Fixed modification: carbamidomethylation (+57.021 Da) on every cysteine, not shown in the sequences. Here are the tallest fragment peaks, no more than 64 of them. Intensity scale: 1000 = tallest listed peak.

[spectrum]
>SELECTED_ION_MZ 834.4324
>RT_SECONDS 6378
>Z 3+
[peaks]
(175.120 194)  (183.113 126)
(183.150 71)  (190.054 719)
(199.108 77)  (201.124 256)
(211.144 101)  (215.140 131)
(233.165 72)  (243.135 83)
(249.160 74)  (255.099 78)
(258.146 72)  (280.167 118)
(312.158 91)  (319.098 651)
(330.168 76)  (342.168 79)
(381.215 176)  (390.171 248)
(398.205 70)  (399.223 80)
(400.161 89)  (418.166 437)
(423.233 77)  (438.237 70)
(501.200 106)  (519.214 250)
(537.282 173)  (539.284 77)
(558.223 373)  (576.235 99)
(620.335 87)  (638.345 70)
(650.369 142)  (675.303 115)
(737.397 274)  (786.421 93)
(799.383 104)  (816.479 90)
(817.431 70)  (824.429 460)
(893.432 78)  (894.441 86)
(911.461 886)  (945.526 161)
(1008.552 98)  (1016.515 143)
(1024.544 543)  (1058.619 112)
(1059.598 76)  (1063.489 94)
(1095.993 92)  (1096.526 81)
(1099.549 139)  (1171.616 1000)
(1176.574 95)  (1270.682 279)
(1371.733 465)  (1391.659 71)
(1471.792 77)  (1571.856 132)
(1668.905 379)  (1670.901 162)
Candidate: [Acetyl]-M[Oxidation]EVTGVSAPTVTVFISSSLNTFR (prob. 99%)
Mods: acetylation on the N-terminus and oxidation on M1
Chemical formula: C110H177N27O37S
Mass error: +9.4 ppm
Explained intensity: 75%
Bonds covered: 19 of 22
Order not shown by the fragments: S7-A8, T10-V11, T21-F22
Peak assignments:
- y10, 1171.616
- y8, 911.461
- b1, 190.054
- b2, 319.098
- y9, 1024.544
- y12, 1371.733
- y7, 824.429
- b3, 418.166
- y15, 1668.905
- b5-H2O, 558.223
- y11, 1270.682
- y6, 737.397
- internal VT, 201.124
- b4, 519.214
- a3, 390.171
- y1, 175.120
- y4, 537.282
- y5, 650.369
- y14, 1571.856
- internal VT-H2O, 183.113
- b6, 675.303
- b4-H2O, 501.200
- b5, 576.235
- y14++, 786.421
- internal EVT-H2O, 312.158
- b3-H2O, 400.161
- y8-NH3, 894.441
- internal PTVT, 399.223
- b2-CH4SO, 255.099
- y3, 423.233
- internal PT, 199.108
- internal EVT, 330.168
- internal VTG, 258.146

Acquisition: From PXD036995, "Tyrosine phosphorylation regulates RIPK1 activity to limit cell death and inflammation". Sampled organism(s): Homo sapiens. Recorded for this sample: strain: HEK293T; material: cells; genotype: overexpression of Flag-tagged human RIPK1; treatment: anti-Flag pull-down of Flag-RIPK1; extract: anti-Flag immunoprecipitate, in-gel tryptic digest. Digestion enzyme: trypsin. The instrument was Orbitrap Fusion, and the fragmentation method was HCD.